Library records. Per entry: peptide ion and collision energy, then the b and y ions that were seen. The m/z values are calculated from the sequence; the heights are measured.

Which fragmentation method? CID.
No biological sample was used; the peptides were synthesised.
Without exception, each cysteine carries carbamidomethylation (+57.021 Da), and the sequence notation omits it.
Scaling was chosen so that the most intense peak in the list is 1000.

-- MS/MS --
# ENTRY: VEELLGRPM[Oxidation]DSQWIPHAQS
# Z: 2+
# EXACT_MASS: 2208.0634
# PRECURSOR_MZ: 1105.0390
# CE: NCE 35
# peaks
(358.161;5) (b3), (442.204;33) (y4), (471.245;7) (b4), (521.273;49) (b9²⁺), (527.259;1) (y9²⁺), (539.257;508) (y5), (578.787;1) (b10²⁺), (584.329;11) (b5), (622.303;1) (b11²⁺), (641.350;2) (b6),
(652.341;43) (y6), (658.290;1) (y11²⁺), (779.372;56) (b13²⁺), (784.867;6) (y13²⁺), (797.452;59) (b7), (813.378;20) (y14²⁺), (838.421;25) (y7), (869.920;7) (y15²⁺), (884.440;7) (b15²⁺), (894.504;4) (b8),
(926.462;27) (y16²⁺), (952.970;129) (b16²⁺), (966.479;10) (y8), (990.983;52) (y17²⁺), (1041.540;18) (b9), (1053.511;199) (y9), (1156.567;234) (b10), (1168.538;7) (y10), (1243.599;9) (b11), (1315.574;2) (y11),
(1371.657;30) (b12), (1412.626;36) (y12), (1557.737;63) (b13), (1568.727;4) (y13), (1625.749;23) (y14), (1670.821;1000) (b14), (1738.833;3) (y15), (1767.873;10) (b15), (1904.932;3) (b16), (1975.969;1) (b17)

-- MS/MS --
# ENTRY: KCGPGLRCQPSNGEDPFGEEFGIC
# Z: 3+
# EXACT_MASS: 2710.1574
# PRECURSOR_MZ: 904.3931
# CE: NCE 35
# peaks
(289.133;3) (b2), (292.133;14) (y2), (307.160;1) (b6²⁺), (346.154;1) (b3), (349.154;23) (y3), (385.211;7) (b7²⁺), (443.207;2) (b4), (465.226;4) (b8²⁺), (496.222;36) (y4), (500.229;3) (b5),
(529.255;33) (b9²⁺), (577.781;6) (b10²⁺), (613.313;10) (b6), (621.298;22) (b11²⁺), (625.265;27) (y5), (678.319;49) (b12²⁺), (706.830;12) (b13²⁺), (754.308;10) (y6), (769.414;16) (b7), (771.351;92) (b14²⁺),
(811.329;34) (y7), (828.865;319) (b15²⁺), (877.391;33) (b16²⁺), (929.444;9) (b8), (950.925;142) (b17²⁺), (958.398;5) (y8), (979.436;43) (b18²⁺), (1043.957;212) (b19²⁺), (1049.933;7) (y18²⁺), (1055.450;104) (y9),
(1057.503;26) (b9), (1106.475;2) (y19²⁺), (1108.478;269) (b20²⁺), (1134.986;6) (y20²⁺), (1154.556;2) (b10), (1170.477;27) (y10), (1182.013;364) (b21²⁺), (1183.512;66) (y21²⁺), (1210.523;481) (b22²⁺), (1241.588;3) (b11),
(1267.065;1000) (b23²⁺), (1292.038;4) (y23²⁺), (1299.520;3) (y11), (1355.631;1) (b12), (1356.541;12) (y12), (1412.652;1) (b13), (1470.584;6) (y13), (1541.695;1) (b14), (1557.616;2) (y14), (1654.669;16) (y15),
(1656.722;18) (b15), (1782.728;1) (y16), (1942.758;1) (y17)

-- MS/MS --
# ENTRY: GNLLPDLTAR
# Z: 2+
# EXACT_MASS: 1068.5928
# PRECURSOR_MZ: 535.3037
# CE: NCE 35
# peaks
(172.072;31) (b2), (175.119;2) (y1), (246.156;6) (y2), (285.156;215) (b3), (336.687;10) (y6²⁺), (347.204;12) (y3), (393.229;13) (y7²⁺), (398.240;428) (b4), (449.771;14) (y8²⁺), (460.288;4) (y4),
(495.293;5) (b5), (506.793;3) (y9²⁺), (575.315;8) (y5), (610.320;10) (b6), (672.367;1000) (y6), (723.404;12) (b7), (785.452;147) (y7), (824.451;4) (b8), (895.488;2) (b9), (898.536;25) (y8)

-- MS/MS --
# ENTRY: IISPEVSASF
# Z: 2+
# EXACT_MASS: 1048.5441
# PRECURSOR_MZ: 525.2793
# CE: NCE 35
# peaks
(166.086;238) (y1), (227.175;46) (b2), (253.118;162) (y2), (314.207;52) (b3), (324.155;29) (y3), (411.187;807) (y4), (411.260;807) (b4), (510.256;182) (y5), (540.303;40) (b5), (639.298;1000) (y6),
(639.371;1000) (b6), (726.403;35) (b7), (736.351;56) (y7), (797.440;94) (b8), (823.383;55) (y8), (884.472;177) (b9), (936.467;8) (y9)

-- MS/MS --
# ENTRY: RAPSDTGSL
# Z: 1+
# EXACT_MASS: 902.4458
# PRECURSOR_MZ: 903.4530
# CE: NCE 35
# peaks
(377.203;10) (y4), (412.230;26) (b4), (492.230;9) (y5), (527.257;1000) (b5), (628.305;22) (b6), (676.315;73) (y7), (685.326;15) (b7), (747.352;46) (y8), (772.358;35) (b8)